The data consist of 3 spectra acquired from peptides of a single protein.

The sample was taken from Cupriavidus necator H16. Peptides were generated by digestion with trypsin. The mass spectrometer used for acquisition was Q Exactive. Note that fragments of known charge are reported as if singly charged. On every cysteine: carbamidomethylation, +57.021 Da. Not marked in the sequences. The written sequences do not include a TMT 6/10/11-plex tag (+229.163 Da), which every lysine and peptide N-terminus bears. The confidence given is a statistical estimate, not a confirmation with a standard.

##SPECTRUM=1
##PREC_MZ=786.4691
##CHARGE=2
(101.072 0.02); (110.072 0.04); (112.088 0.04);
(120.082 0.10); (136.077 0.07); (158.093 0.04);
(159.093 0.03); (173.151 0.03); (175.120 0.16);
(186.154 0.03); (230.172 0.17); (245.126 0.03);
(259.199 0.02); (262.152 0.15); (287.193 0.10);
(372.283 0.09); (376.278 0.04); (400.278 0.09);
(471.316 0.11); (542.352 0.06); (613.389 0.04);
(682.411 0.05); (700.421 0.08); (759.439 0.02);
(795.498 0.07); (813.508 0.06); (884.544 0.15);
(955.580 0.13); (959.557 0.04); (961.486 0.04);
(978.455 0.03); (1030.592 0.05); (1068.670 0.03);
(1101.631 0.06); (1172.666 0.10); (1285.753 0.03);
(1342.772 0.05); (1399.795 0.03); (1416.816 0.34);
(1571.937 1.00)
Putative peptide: GIAAASLAAILESR (secure)
Explained peaks: imm R-NH3 (112.088), y1-NH3 (158.093), y1 (175.120), cleaved tag (230.172), y2-NH3 (245.126), a1 (259.199), y2 (262.152), b1 (287.193), a2 (372.283), b2 (400.278), b3 (471.316), b4 (542.352), b5 (613.389), b6-H2O (682.411), b6 (700.421), y7 (759.439), b7-H2O (795.498), b7 (813.508), b8 (884.544), b9 (955.580), y9 (959.557), y10 (1030.592), b10 (1068.670), y11 (1101.631), y12 (1172.666), y13 (1285.753), precursor (1571.937)

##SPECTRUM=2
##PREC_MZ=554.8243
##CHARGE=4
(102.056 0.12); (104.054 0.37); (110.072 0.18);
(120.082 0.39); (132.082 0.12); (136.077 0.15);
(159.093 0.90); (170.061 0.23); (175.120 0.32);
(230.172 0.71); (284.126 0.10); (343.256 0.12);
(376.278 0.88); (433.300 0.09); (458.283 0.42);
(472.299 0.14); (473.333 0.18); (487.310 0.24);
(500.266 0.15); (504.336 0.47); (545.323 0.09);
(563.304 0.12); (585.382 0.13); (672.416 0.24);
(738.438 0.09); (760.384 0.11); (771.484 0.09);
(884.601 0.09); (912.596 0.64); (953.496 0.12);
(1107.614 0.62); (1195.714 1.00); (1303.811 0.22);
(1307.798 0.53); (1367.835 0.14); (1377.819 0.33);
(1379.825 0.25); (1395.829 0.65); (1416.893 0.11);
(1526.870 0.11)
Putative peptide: LDPKPADLSMWQK (secure)
Explained peaks: imm M (104.054), imm W (159.093), cleaved tag (230.172), PAD internal (284.126), b1 (343.256), y1 (376.278), b2 (458.283), y2-NH3 (487.310), y2 (504.336), PKPAD internal (738.438), a4 (884.601), b4 (912.596), b7 (1195.714), a9 (1367.835), b9-H2O (1377.819), b9 (1395.829), b10 (1526.870)

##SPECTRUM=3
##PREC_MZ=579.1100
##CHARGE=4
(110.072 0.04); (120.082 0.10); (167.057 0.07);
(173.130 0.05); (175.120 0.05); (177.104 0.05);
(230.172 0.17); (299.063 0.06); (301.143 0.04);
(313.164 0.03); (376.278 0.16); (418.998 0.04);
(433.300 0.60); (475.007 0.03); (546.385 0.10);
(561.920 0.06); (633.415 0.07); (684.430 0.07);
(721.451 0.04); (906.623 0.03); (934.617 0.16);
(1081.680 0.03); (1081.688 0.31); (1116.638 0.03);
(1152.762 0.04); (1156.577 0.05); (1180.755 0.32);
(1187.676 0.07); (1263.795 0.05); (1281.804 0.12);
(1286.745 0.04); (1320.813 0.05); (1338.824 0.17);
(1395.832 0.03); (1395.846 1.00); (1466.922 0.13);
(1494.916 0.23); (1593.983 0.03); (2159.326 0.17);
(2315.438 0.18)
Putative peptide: TKFVFVTGGVVSSLGK (secure)
Explained peaks: imm F (120.082), cleaved tag (230.172), y1 (376.278), y2 (433.300), y3 (546.385), y4 (633.415), a4 (906.623), b4 (934.617), b5 (1081.680), a6 (1152.762), b6 (1180.755), b7-H2O (1263.795), b7 (1281.804), b8-H2O (1320.813), b8 (1338.824), b9 (1395.846), a10 (1466.922), b10 (1494.916), b11 (1593.983)

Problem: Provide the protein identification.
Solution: CTP synthase (pyrG, Q0KCE5).

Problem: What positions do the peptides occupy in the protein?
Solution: TKFVFVTGGVVSSLGK (2-17), GIAAASLAAILESR (18-31), LDPKPADLSMWQK (270-282).

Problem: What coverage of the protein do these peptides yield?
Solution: The protein has 550 residues and they cover 43 of them (8%).